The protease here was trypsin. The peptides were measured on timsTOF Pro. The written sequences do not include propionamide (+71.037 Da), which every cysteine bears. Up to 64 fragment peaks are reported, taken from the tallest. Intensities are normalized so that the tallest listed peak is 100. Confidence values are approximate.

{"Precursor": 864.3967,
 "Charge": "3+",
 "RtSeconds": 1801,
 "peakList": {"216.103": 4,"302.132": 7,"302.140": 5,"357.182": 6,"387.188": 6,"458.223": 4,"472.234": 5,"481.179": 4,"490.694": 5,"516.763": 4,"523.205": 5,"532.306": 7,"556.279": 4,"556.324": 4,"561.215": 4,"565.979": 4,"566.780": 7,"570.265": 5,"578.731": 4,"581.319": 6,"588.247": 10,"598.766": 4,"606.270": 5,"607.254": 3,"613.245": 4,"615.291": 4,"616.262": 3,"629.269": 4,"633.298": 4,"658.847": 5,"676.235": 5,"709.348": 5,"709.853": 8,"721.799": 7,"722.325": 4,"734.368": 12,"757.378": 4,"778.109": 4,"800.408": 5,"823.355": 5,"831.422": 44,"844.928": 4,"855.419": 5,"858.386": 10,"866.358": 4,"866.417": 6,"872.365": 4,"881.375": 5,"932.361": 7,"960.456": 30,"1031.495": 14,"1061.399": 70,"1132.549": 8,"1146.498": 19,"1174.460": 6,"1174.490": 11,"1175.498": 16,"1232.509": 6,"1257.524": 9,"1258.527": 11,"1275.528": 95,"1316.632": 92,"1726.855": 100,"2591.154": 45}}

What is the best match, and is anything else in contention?
1) M[+15.9949]EFHDQQELTPSTAEPSDQKEK - confident

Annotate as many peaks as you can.
532.306 = y4+, 734.368 = y6+, 831.422 = y7+, 960.456 = y8+, 1031.495 = y9+, 1132.549 = y10+, 566.780 = y10++, 1316.632 = y12+, 709.348 = y13++, 561.215 = b4+, 676.235 = b5+, 932.361 = b7+, 1061.399 = b8+, 1174.490 = b9+, 1275.528 = b10+, 757.378 = y14-NH3++, 578.731 = b9-H2O++, 1257.524 = b10-H2O+, 1258.527 = b10-NH3+, 629.269 = b10-H2O++, 721.799 = b12-NH3++, 872.365 = b15-NH3++, 858.386 = prec-H2O+++, 2591.154 = prec+, 387.188 = internal TPST, 709.853 = y13++ 13C

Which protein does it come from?
Microtubule-associated protein 2 (MAP2, P11137), residues 159 to 180.